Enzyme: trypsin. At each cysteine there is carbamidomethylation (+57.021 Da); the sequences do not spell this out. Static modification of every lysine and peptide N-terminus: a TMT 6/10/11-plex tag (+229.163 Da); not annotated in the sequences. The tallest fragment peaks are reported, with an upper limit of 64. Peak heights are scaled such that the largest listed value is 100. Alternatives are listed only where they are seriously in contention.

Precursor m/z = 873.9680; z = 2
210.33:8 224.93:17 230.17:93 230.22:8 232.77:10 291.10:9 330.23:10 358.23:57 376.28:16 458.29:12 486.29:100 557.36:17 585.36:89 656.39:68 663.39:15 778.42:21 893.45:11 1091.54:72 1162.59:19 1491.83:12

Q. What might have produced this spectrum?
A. QQVAPTDDETGK (0.99)

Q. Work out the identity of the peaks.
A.
ion	m/z
y1	376.28
y4	663.39
y5	778.42
y6	893.45
y8	1091.54
y9	1162.59
b1	358.23
b2	486.29
b3	585.36
b4	656.39
a1	330.23
a2	458.29
a3	557.36
tag ion	230.17